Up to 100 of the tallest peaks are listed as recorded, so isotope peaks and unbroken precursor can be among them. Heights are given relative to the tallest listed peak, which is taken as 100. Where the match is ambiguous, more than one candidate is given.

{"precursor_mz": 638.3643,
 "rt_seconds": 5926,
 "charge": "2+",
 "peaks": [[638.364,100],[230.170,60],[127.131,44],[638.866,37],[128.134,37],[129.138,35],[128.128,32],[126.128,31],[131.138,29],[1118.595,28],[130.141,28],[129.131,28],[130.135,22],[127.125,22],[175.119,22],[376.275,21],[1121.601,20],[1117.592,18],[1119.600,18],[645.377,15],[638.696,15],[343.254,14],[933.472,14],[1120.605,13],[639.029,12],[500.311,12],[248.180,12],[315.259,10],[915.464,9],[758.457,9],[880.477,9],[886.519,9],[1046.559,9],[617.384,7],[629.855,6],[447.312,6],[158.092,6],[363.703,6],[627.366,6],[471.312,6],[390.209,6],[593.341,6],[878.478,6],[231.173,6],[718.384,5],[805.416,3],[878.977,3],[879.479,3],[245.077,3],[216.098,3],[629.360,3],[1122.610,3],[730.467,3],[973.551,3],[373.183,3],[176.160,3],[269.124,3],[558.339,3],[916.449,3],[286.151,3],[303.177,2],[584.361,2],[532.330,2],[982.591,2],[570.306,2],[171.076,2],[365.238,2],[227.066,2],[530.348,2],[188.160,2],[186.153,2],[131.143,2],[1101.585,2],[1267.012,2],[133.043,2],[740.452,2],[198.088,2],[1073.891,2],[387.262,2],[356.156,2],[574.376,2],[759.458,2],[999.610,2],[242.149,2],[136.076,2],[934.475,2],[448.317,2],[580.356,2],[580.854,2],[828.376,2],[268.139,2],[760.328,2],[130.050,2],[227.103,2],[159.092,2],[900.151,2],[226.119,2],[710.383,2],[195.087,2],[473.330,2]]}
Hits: {"[+229.1629]-LQSSLQSQR": "99%"}
PTMs: a TMT 6/10/11-plex tag on the N-terminus; Calculated monoisotopic mass: 1274.7146 Da; Precursor error: -0.4 ppm; Matched intensity: 70%; Species: Homo sapiens; Order not shown by the fragments: none
Fragment ions: 175.119 is y1; 303.177 is y2; 390.209 is y3; 718.384 is y6; 805.416 is y7; 933.472 is y8; 343.254 is b1; 471.312 is b2; 558.339 is b3; 645.377 is b4; 758.457 is b5; 886.519 is b6; 973.551 is b7; 158.092 is y1-NH3; 286.151 is y2-NH3; 373.183 is y3-NH3; 915.464 is y8-H2O; 916.449 is y8-NH3; 627.366 is b4-H2O; 740.452 is b5-H2O; 315.259 is a1; 530.348 is a3; 617.384 is a4; 730.467 is a5; 629.360 is precursor-H2O 2+; 629.855 is precursor-NH3 2+; 638.364 is precursor 2+; 230.170 is intact tag; 126.128 is reporter; 127.125 is reporter; 127.131 is reporter; 128.128 is reporter; 128.134 is reporter; 129.131 is reporter; 129.138 is reporter; 130.135 is reporter; 130.141 is reporter; 131.138 is reporter; 131.143 is reporter; 231.173 is intact tag 13C; 638.866 is precursor 2+ 13C; 759.458 is b5 13C; 934.475 is y8 13C

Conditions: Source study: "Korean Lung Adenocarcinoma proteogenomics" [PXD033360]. Organism of origin: Homo sapiens. Experimental condition: material: lung tissue; clinical group: never-smoker lung adenocarcinoma without EGFR or ALK alteration; extract: tryptic peptides, high-pH reversed-phase fraction, global proteome; fraction: 24. Cleavage enzyme: trypsin. Fragment spectra were generated by HCD and measured on Q Exactive.